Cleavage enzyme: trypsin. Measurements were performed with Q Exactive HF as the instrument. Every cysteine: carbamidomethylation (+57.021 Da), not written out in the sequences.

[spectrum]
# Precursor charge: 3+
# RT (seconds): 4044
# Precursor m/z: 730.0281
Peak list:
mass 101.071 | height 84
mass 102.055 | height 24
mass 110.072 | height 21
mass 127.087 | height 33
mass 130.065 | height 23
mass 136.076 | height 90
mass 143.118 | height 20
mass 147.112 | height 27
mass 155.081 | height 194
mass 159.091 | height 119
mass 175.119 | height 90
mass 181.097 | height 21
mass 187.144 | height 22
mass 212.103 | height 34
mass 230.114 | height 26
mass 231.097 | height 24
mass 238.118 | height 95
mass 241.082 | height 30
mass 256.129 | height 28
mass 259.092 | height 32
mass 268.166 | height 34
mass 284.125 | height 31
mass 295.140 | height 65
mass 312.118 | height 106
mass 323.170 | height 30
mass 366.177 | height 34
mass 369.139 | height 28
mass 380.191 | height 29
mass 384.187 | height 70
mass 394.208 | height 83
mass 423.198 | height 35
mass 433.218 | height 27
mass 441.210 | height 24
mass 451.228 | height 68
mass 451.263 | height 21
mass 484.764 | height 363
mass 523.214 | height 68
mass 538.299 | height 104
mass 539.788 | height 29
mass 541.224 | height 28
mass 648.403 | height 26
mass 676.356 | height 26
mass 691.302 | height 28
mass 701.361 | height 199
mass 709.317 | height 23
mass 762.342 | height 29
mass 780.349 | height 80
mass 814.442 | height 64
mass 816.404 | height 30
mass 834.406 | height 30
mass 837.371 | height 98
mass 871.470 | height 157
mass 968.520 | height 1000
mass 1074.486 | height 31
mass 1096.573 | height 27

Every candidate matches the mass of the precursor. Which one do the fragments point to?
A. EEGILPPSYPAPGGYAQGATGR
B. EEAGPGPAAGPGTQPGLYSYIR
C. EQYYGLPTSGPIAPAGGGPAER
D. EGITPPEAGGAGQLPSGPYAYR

Pick B, EEAGPGPAAGPGTQPGLYSYIR.

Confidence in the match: 0.99
Peaks accounted for: 175.12 = y1, 451.26 = y3, 538.30 = y4, 701.36 = y5, 814.44 = y6, 871.47 = y7, 968.52 = y8, 484.76 = y8^2, 1096.57 = y9, 676.36 = y12^2, 259.09 = b2, 541.22 = b6, 709.32 = b8, 780.35 = b9, 837.37 = b10, 539.79 = y9-H2O^2, 241.08 = b2-H2O, 312.12 = b3-H2O, 369.14 = b4-H2O, 523.21 = b6-H2O, 691.30 = b8-H2O, 762.34 = b9-H2O, 1074.49 = b13-H2O, 102.06 = a1, 231.10 = a2, 127.09 = GP-CO internal, 155.08 = GP internal, 212.10 = GPG internal, 230.11 = TQ internal, 238.12 = PGT-H2O internal, 256.13 = PGT internal, 268.17 = PGL internal, 323.17 = PGPA internal, 384.19 = PGTQ internal, 394.21 = PGPAA internal, 451.23 = PGPAAG internal, 101.07 = immonium Q, 136.08 = immonium Y